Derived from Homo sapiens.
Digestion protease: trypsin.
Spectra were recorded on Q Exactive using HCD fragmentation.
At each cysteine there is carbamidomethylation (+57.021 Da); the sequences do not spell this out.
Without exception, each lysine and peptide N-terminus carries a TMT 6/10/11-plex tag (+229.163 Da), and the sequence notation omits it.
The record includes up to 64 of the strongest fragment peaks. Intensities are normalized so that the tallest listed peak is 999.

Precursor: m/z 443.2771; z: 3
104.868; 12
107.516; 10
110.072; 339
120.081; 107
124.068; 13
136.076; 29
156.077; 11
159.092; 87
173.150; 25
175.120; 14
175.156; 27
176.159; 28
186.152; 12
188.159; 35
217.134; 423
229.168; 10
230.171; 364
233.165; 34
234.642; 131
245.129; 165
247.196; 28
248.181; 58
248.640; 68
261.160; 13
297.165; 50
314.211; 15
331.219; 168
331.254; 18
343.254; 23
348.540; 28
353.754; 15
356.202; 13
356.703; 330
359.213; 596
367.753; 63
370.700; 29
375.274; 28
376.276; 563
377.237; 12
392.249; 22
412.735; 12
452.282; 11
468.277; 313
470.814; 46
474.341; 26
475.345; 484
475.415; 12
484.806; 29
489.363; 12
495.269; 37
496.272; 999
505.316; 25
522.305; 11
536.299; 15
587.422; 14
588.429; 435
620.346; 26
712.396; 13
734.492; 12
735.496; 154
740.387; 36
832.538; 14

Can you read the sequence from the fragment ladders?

Taking the precursor at m/z 443.2771 with its charge of 3+, we get a neutral mass of 1326.809 Da.

Series: y; read from: C-terminus; start: water plus a proton (19.018):
y1 376.276: +357.258 = K(+229.16)
y2 475.345: +99.069 = V
y3 588.429: +113.084 = L/I
y4 735.496: +147.067 = F
How far from the last y ion to MH+? 592.32 = residues not identified by this step

b series, read from the N-terminus, starting from a proton (1.007):
b1 359.213: +358.206 = E with the terminal +229.16
b2 496.272: +137.059 = H
b4 740.387: +244.115 = a gap that fits F + P, or L/I + M (order open)
Interval from the last b ion to the full peptide (MH+ less H2O): 569.42 = residues not identified by this step

From b 496.272, y 735.496 and the neutral mass: 97.06 = P

The matched sequence, EHPFLVK, has a theoretical mass of 1326.807 Da. The masses do not tell L from I, so that choice is not read from the ladders.

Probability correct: 99%
Assignments:
mz,ion
110.072,imm. H
120.081,imm. F
217.134,int. PF-CO
230.171,intact tag
233.165,int. FL-CO
245.129,int. PF
248.640,b_2^2
261.160,int. FL
297.165,b_3^2
331.219,a_1
359.213,b_1
370.700,b_4^2
376.276,y_1
468.277,a_2
475.345,y_2
495.269,int. HPFL
496.272,b_2
588.429,y_3
712.396,a_4
735.496,y_4
740.387,b_4